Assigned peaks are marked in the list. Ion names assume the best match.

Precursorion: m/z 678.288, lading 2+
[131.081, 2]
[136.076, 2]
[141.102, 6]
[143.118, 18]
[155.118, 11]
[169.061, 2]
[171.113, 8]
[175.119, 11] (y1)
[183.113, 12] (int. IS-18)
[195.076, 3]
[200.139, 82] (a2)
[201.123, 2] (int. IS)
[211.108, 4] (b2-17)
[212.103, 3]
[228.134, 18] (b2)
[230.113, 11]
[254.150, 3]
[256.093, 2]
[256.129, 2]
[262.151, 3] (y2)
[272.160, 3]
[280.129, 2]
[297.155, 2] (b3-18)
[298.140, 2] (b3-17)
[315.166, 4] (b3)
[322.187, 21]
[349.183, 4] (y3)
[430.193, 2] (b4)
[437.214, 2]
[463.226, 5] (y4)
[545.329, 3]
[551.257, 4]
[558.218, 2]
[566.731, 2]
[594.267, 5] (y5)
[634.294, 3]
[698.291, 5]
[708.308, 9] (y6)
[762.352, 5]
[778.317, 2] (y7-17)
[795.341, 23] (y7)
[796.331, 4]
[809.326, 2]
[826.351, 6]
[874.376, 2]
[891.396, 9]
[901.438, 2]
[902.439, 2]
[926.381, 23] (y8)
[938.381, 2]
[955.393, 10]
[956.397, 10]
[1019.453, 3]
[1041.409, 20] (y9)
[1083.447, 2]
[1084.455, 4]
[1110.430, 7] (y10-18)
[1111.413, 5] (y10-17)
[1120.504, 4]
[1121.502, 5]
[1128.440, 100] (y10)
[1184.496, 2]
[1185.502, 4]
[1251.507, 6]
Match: NISN(deam)MSNMNSSR, 99%
Modifications: deamidation on N4 | Theoretical neutral mass: 1354.5605 Da | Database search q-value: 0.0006 | Protein: Glutamate receptor ionotropic, NMDA 2A (Grin2a, P35436) | Position in protein: 903-914 | Taxon: Mus musculus | Residues whose order the peaks leave open: N1-I2

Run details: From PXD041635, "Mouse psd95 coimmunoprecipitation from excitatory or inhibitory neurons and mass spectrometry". The biological source of the sample is Mus musculus. Proteolysis was carried out with trypsin. Acquired on LTQ with HCD.